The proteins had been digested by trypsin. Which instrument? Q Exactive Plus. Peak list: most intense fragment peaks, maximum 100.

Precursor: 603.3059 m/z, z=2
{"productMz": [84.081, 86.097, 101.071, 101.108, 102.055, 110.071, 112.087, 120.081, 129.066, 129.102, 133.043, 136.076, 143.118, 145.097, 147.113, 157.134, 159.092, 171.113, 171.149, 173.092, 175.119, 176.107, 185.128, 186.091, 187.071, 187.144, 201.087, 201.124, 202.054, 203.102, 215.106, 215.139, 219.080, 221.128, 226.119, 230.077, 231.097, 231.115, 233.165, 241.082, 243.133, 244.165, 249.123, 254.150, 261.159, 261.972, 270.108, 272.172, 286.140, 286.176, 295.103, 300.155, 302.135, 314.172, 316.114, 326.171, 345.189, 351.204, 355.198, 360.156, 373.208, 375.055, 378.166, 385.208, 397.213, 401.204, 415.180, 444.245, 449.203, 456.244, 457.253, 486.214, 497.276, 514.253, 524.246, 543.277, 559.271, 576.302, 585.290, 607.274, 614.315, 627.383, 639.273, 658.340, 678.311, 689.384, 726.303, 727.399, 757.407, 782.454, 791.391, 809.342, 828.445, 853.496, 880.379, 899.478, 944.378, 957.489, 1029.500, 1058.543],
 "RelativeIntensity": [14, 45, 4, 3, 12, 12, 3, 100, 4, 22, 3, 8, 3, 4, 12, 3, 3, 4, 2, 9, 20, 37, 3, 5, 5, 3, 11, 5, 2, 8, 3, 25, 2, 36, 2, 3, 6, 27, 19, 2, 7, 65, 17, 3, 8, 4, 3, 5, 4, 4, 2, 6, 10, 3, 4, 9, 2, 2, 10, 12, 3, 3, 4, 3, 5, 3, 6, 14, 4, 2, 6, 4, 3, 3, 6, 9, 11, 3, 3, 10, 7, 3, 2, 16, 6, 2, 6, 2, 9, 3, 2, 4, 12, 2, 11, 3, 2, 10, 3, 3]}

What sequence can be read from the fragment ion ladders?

Precursor neutral mass is 1204.597 Da (m/z 603.3059, charge state 2+).

Beginning at water plus a proton (19.018), read the y ions from the C-terminus:
y1 147.113: +128.095 = K
y2 244.165: +97.052 = P
y3 373.208: +129.043 = E
y4 444.245: +71.037 = A
y5 559.271: +115.026 = D
y6 658.340: +99.069 = V
y7 757.407: +99.067 = V
y8 828.445: +71.038 = A
y9 957.489: +129.044 = E
y10 1058.543: +101.054 = T
Remainder from the last y ion to MH+: 147.06 = F

b ions in order from the N-terminus, measured from a proton (1.007):
b2 249.123: +248.116 = possibly F + T
b3 378.166: +129.043 = E
b4 449.203: +71.037 = A

Peptide matched to the spectrum: FTEAVVDAEPK, computed mass 1204.598 Da.

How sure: 99%
Fragment ions: {"immonium K-NH3": 84.08, "immonium K": 101.11, "immonium E": 102.06, "immonium F": 120.08, "y1-H2O": 129.10, "internal-AV-CO": 143.12, "y1": 147.11, "internal-AV": 171.11, "internal-EA-CO": 173.09, "internal-DA": 187.07, "internal-EA": 201.09, "internal-TE-CO": 203.10, "a2": 221.13, "internal-TE": 231.10, "b2-H2O": 231.12, "y2": 244.17, "b2": 249.12, "internal-VDA": 286.14, "internal-EAV": 300.16, "internal-TEA": 302.14, "internal-VVD": 314.17, "internal-DAE": 316.11, "y3-H2O": 355.20, "b3-H2O": 360.16, "y3": 373.21, "b3": 378.17, "internal-AVVD": 385.21, "internal-TEAV": 401.20, "internal-VDAE": 415.18, "y4": 444.25, "b4": 449.20, "y5": 559.27, "y6": 658.34, "y7": 757.41, "y8": 828.45, "y9": 957.49, "y10": 1058.54}
Apparently also in the isolation window: FLAM(ox)SDAYDR (2+, m/z 602.77): y1 175.12, b2 261.16, y4 524.25, y5 639.27, y6 726.30, y8 944.38